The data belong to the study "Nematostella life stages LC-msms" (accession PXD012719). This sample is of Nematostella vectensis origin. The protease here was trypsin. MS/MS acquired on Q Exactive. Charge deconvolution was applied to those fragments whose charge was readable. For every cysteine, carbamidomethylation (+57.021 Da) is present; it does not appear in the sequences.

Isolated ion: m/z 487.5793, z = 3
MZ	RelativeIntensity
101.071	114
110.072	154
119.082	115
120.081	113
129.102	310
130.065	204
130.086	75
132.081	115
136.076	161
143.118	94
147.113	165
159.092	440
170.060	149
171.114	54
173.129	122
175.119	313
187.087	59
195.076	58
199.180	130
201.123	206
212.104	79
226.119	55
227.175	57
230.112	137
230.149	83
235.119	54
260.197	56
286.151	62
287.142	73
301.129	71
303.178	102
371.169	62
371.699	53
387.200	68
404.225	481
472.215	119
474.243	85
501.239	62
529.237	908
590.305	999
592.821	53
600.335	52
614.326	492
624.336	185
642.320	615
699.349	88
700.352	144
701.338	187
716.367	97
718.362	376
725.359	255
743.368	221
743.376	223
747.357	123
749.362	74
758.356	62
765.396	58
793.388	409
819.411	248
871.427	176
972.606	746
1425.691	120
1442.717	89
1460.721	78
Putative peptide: REGEGITQWTQR - near certain, 99%
Modifications: none
Elemental formula: C61H97N21O21
Precursor error: -0.5 ppm
Protein: HMG box domain-containing protein (NEMVEDRAFT_v1g88472, A7RP25)
Organism: Nematostella vectensis
Annotation: y4 (590.305), b5 (529.237), b6 (642.320), a6 (614.326), y3 (404.225), immonium W (159.092), y5 (718.362), y1 (175.119), b7-H2O (725.359), y6 (819.411), b7 (743.368), y5-NH3 (701.338), b8 (871.427), y5-H2O (700.352), int TQ (230.112), b4 (472.215), immonium Q (101.071), y2 (303.178), int GI-CO (143.118), int TQ-H2O (212.104), p (1460.721), y4-NH3(2+) (287.142), y3-NH3 (387.200), a5 (501.239), b2 (286.151), int GI (171.114)